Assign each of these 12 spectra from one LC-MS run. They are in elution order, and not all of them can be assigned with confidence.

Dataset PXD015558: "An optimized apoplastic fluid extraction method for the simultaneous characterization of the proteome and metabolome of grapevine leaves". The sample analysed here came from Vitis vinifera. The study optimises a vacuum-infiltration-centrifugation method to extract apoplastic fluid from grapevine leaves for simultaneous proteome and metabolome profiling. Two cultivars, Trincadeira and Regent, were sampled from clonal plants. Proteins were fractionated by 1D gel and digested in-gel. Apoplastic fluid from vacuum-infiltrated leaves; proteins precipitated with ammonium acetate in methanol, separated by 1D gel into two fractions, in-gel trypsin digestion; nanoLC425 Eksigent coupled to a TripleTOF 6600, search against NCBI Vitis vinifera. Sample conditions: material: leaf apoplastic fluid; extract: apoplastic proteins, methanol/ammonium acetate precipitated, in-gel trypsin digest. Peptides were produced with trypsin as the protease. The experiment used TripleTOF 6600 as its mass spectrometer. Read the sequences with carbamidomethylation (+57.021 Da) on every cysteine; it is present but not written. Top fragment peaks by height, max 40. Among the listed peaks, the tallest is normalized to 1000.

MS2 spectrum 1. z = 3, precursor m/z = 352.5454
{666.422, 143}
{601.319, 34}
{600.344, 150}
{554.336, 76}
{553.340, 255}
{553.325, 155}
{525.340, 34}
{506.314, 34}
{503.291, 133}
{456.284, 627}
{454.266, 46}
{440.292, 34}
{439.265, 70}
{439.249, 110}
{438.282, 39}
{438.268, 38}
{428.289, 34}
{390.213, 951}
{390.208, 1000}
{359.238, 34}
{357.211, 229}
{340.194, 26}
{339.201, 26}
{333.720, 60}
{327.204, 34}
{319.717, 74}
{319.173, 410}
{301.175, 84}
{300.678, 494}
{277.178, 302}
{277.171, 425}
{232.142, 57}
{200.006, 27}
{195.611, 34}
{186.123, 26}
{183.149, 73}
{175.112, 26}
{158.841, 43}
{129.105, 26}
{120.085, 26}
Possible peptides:
#1 [+42.0106]-KSVVPIASGR: 75%
Observed mass: 1054.614 Da
Assigned peaks: 175.112 = y1; 195.611 = y4 2+; 232.142 = y2; 277.171 = b5 2+; 300.678 = y6 2+; 301.175 = y6 2+ M+1; 319.173 = y3; 333.720 = b6 2+; 339.201 = b3-H2O; 340.194 = b3-NH3; 357.211 = b3; 390.208 = y4; 428.289 = a4; 438.268 = b4-H2O; 439.249 = b4-NH3; 456.284 = b4; 503.291 = y5; 525.340 = a5; 553.340 = b5; 554.336 = b5 M+1; 600.344 = y6; 666.422 = b6

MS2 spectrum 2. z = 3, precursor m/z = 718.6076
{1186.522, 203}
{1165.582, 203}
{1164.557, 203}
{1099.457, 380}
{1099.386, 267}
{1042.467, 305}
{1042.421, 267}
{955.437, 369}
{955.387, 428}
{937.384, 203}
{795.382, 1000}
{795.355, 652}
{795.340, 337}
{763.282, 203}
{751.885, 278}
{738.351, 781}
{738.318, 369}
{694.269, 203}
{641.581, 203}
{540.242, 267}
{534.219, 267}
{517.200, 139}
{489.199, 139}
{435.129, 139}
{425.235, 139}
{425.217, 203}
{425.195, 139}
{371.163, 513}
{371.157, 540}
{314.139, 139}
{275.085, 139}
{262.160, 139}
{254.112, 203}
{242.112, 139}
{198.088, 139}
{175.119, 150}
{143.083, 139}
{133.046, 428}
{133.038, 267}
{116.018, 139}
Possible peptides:
#1 [+26.0157]-TNEYCCNSGSCGPTDYSR: 85%
Observed mass: 2152.801 Da; Residues whose order the peaks leave open: T1-N2, C6-N7, P13-T14
Assigned peaks: 133.046 = Imm-C(cam); 175.119 = y1; 242.112 = b2; 262.160 = y2; 275.085 = int. CN; 314.139 = int. PTD; 371.157 = b3; 425.217 = y3; 517.200 = b4-NH3; 534.219 = b4; 540.242 = y4; 694.269 = b5; 738.351 = y6; 795.355 = y7; 937.384 = y8-H2O; 955.387 = y8; 1042.421 = y9; 1099.457 = y10; 1186.522 = y11

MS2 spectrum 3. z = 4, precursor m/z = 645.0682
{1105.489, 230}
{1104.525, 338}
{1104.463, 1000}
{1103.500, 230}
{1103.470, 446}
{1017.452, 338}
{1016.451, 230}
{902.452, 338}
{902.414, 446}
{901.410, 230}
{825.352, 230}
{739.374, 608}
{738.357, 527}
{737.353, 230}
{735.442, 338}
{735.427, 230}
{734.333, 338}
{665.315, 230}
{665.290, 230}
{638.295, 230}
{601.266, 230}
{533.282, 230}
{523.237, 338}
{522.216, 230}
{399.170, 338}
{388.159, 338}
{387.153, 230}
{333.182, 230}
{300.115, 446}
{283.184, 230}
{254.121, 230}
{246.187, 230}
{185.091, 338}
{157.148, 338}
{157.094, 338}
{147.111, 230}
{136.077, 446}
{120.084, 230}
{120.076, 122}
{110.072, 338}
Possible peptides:
#1 HRNDAACPGKGFYTHEAFISAVK isolated at M+1: 85%
Protein's organism: Vitis vinifera; Observed mass: 2576.244 Da (M+1 peak); Residues whose order the peaks leave open: H1-D4, P8-G9, K10-E16, F18-A21
Assigned peaks: 110.072 = Imm-H; 120.084 = Imm-F; 136.077 = Imm-Y; 147.111 = y1; 246.187 = y2; 523.237 = b4; 533.282 = y14 3+; 638.295 = b17 3+; 665.315 = b6; 735.442 = y7; 825.352 = b7

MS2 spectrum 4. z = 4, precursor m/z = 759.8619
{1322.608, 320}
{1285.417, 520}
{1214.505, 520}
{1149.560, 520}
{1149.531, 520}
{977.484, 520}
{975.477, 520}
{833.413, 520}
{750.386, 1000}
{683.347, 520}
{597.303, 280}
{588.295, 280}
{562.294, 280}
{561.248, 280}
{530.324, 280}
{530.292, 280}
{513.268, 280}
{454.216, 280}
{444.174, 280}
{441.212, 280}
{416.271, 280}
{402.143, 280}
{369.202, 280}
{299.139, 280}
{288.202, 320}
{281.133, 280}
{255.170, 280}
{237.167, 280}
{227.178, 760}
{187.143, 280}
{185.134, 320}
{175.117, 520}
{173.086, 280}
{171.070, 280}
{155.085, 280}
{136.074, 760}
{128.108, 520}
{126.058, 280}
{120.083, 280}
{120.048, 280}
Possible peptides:
#1 [+42.0106]-LVNANNHGLFAATSGAATAGDGSM[+15.9949]GYNQIR: 40%
Observed mass: 3035.418 Da
Assigned peaks: 120.083 = Imm-F; 128.108 = a1; 136.074 = Imm-Y; 175.117 = y1; 227.178 = a2; 237.167 = b2-H2O; 255.170 = b2; 288.202 = y2; 369.202 = b3; 416.271 = y3; 513.268 = y4-NH3; 530.292 = y4; 588.295 = b11-H2O 2+; 597.303 = b11 2+; 683.347 = b13 2+; 750.386 = y6; 833.413 = y7-CH4SO; 975.477 = b9; 977.484 = y9-CH4SO; 1149.531 = y11-CH4SO

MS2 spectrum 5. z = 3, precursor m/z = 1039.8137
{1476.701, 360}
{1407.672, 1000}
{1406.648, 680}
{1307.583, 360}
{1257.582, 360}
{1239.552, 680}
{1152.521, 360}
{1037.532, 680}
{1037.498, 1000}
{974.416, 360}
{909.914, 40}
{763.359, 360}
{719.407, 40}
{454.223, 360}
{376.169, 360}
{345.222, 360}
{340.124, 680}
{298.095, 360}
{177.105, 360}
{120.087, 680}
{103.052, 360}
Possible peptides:
#1 FGNGQTPEINLAGHCNPASN[+0.9840]GCTSVSTGIR: 90%
Observed mass: 3116.419 Da; Residues whose order the peaks leave open: F1-G4, T6-G13, H14-N16, P17-A18, G21-T23, S24-T27, G28-R30
Assigned peaks: 177.105 = a2; 298.095 = int. HC; 345.222 = y3; 376.169 = b4; 454.223 = int. PEIN; 719.407 = y7; 909.914 = y17 2+; 974.416 = b19-H2O 2+; 1037.498 = y10; 1152.521 = y11; 1239.552 = y12; 1307.583 = y25 2+; 1406.648 = b28-H2O 2+; 1407.672 = y14; 1476.701 = y29-H2O 2+

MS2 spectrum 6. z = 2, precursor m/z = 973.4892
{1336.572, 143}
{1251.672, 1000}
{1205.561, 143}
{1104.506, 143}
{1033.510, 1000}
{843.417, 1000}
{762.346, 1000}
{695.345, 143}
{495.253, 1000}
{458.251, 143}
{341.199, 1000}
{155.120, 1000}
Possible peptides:
#1 [+26.0157]-KNPEAEFAYGAGNIDPVK: 40%
Observed mass: 1944.964 Da
Assigned peaks: 155.120 = b1; 458.251 = y4; 495.253 = b4; 695.345 = b6; 1033.510 = y10; 1251.672 = y12

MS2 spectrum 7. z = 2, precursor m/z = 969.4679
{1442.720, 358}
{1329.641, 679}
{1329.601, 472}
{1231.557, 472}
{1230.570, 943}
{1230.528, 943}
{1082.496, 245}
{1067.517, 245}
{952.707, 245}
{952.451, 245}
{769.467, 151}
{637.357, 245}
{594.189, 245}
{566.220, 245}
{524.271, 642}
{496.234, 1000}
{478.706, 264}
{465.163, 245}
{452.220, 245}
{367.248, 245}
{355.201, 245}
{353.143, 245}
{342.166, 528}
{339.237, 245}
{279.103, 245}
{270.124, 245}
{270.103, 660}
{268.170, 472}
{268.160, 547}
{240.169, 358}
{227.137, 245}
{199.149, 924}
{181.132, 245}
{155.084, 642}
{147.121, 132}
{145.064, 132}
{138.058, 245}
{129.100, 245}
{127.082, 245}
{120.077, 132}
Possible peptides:
#1 [+42.0106]-AIDPGLVYDADEIDYVK: 85%
Protein's organism: Vitis vinifera; Observed mass: 1936.921 Da; Residues whose order the peaks leave open: A1-I2, P4-G5, A10-E12, D14-K17
Assigned peaks: 129.100 = y1-H2O; 199.149 = a2; 227.137 = b2; 268.170 = int. PGL; 342.166 = b3; 465.163 = int. YDAD; 496.234 = b5; 524.271 = y4; 637.357 = y5; 952.451 = y8; 1067.517 = y9; 1230.570 = y10; 1231.557 = y10 M+1; 1329.601 = y11; 1442.720 = y12

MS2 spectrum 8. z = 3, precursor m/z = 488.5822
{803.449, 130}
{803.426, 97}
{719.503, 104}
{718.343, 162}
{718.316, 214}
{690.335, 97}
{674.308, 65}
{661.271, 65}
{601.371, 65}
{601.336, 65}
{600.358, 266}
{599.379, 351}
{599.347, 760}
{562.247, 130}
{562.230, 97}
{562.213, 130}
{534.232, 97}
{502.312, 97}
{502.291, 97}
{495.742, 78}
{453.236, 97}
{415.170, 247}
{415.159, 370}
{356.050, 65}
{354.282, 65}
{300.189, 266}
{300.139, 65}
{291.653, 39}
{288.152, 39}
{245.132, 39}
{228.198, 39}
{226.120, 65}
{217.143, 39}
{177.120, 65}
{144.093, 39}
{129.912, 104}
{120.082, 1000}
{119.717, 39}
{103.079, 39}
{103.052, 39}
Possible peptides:
#1 [+26.0157]-SWDFVGFPQQVK: 90%
Observed mass: 1462.725 Da; Residues whose order the peaks leave open: S1-W2, Q9-K12
Assigned peaks: 120.082 = Imm-F; 226.120 = int. PQ; 245.132 = int. FP; 300.139 = b2; 300.189 = y5 2+; 415.159 = b3; 502.291 = y4; 534.232 = a4; 562.230 = b4; 599.347 = y5; 600.358 = y5 M+1; 601.371 = y5 M+2; 718.316 = b6; 803.449 = y7

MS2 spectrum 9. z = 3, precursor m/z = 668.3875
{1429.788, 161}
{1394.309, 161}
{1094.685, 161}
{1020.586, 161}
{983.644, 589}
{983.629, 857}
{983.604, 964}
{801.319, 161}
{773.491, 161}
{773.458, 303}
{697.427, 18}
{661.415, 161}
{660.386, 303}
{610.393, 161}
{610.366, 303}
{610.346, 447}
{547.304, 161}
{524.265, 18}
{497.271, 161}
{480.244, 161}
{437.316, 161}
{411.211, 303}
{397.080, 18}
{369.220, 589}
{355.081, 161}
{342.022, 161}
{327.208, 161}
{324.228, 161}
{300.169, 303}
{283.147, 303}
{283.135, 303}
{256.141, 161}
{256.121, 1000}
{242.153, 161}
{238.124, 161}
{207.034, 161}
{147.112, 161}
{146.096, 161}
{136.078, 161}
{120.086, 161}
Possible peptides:
#1 [+42.0106]-VNIQLPGQQPLLITEVAK: 85%
Observed mass: 2002.141 Da; Residues whose order the peaks leave open: V1-N2, P6-Q9, P10-L11, T14-A17
Assigned peaks: 147.112 = y1; 238.124 = b2-H2O; 242.153 = int. IQ; 256.121 = b2; 283.135 = int. PGQ; 324.228 = int. PLL; 369.220 = b3; 437.316 = int. PLLI; 480.244 = b4-NH3; 497.271 = b4; 547.304 = y5; 610.346 = b5; 660.386 = y6; 697.427 = y13 2+; 773.491 = y7; 983.604 = y9; 1020.586 = b9; 1094.685 = y10-NH3

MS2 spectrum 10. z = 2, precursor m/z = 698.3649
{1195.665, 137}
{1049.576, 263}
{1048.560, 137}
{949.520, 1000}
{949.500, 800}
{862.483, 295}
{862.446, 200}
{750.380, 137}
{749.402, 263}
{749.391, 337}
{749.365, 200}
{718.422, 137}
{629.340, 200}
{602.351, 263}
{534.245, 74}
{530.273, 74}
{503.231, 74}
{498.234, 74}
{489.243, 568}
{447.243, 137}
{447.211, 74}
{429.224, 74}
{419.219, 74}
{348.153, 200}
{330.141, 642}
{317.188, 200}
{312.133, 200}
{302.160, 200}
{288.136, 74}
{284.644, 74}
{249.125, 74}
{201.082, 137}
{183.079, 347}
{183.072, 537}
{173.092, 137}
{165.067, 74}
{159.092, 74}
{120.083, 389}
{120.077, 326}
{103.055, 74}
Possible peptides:
#1 [+42.0106]-ASFVSLFLGDAAR: 85%
Observed mass: 1394.715 Da; Residues whose order the peaks leave open: A1-S2, F7-L8, G9-D10, A11-R13
Assigned peaks: 120.083 = Imm-F; 173.092 = a2; 183.079 = b2-H2O; 201.082 = b2; 317.188 = y3; 330.141 = b3-H2O; 348.153 = b3; 429.224 = b4-H2O; 447.211 = b4; 489.243 = y5; 534.245 = b5; 629.340 = b6-H2O; 749.391 = y7; 862.483 = y8; 949.520 = y9; 1048.560 = y10; 1195.665 = y11

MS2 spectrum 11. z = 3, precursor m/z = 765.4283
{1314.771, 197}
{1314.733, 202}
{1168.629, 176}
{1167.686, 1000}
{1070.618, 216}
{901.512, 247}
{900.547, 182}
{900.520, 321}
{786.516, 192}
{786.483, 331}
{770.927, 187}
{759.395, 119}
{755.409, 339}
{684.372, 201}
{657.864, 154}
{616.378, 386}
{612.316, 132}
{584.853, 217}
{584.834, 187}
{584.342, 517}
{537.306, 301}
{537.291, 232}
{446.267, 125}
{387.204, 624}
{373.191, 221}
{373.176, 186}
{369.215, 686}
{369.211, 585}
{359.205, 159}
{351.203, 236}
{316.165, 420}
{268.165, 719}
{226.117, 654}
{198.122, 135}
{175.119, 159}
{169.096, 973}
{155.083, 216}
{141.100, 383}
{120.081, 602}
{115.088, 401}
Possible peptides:
#1 [+26.0157]-AAVTPAFAPQFPGLNGLGLSIAR: 45%
#2 [+26.0157]-AAVTPAFAPQFPGLNGLGLSLAR: 45%
Mass alone cannot separate the I and L versions.
Observed mass: 2293.263 Da
Assigned peaks, taking the likeliest candidate: 120.081 = Imm-F; 141.100 = a2; 155.083 = int. PG; 169.096 = b2; 175.119 = y1; 198.122 = int. PQ-CO; 226.117 = int. PQ; 268.165 = b3; 316.165 = int. PAF; 351.203 = b4-H2O; 369.215 = b4; 373.191 = int. PQF; 387.204 = int. PAFA; 446.267 = y4; 537.306 = b6; 584.342 = y12 2+; 584.834 = y12 2+ M+1; 584.853 = y12 2+ M+1; 612.316 = int. PAFAPQ; 616.378 = y6; 657.864 = y13 2+; 684.372 = b7; 755.409 = b8; 786.483 = y8; 900.520 = y9; 901.512 = y9 M+1; 1070.618 = y11; 1167.686 = y12; 1314.771 = y13

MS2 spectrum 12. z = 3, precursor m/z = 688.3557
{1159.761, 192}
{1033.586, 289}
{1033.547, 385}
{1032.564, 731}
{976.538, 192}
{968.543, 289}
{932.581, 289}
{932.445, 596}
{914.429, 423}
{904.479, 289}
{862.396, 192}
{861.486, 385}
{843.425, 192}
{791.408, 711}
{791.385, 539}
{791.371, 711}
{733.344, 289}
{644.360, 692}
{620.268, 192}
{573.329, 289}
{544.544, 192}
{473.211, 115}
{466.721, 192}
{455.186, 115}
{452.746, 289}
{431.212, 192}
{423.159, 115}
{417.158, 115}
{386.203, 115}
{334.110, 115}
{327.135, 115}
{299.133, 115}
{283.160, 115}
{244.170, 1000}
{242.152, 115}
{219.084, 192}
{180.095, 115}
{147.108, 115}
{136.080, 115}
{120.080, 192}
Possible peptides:
#1 TN[+0.9840]GAGAFLAGAVGALM[+15.9949]ADTLPK: 95%
Protein's organism: Vitis vinifera; Observed mass: 2062.045 Da; Residues whose order the peaks leave open: T1-A6, A9-A11, G13-A14, D18-L20
Assigned peaks: 120.080 = Imm-F; 147.108 = y1; 219.084 = int. M[+15.9949]A; 242.152 = int. LAG; 244.170 = y2; 327.135 = b4-H2O; 334.110 = int. M[+15.9949]AD; 452.746 = y8 2+; 455.186 = b6-H2O; 473.211 = b6; 573.329 = y5; 620.268 = b7; 644.360 = y6; 733.344 = b8; 791.408 = y7; 843.425 = b10-H2O; 904.479 = y8; 914.429 = b11-H2O; 932.445 = b11; 968.543 = y10-CH4SO; 1032.564 = y10